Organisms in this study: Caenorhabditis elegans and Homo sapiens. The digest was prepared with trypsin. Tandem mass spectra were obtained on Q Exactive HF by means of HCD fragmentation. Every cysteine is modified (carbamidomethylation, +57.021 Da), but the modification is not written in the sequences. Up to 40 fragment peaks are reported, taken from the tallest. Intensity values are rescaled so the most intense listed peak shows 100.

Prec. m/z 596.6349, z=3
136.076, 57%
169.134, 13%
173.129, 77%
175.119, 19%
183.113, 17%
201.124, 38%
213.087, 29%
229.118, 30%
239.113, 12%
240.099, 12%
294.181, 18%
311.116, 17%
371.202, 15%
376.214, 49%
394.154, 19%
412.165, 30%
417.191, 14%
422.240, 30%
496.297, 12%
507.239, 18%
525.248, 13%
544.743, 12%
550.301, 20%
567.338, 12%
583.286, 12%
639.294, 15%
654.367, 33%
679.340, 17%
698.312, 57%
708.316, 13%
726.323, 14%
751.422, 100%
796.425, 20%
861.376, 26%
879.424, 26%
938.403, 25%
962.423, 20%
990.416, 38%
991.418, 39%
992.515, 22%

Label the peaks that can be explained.
175.119 -> y1 +R, 496.297 -> y4 +HAI, 567.338 -> y5 +A, 654.367 -> y6 +S, 751.422 -> y7 +P, 376.214 -> y7^2, 311.116 -> b2 +[Acetyl]-MH, 412.165 -> b3 +T, 525.248 -> b4 +I, 639.294 -> b5 +N, 726.323 -> b6 +S, 938.403 -> b8 +PD, 394.154 -> b3-H2O, 507.239 -> b4-H2O, 708.316 -> b6-H2O

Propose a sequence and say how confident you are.
[Acetyl]-MHTINSPDVPSAHAIR, probability 99%
Probable second peptide in the scan: VDRPDDYEPPVQQEV (3+, m/z 595.95): 371.202 -> b3, 583.286 -> b5, 698.312 -> b6, 796.425 -> y7, 861.376 -> b7, 990.416 -> b8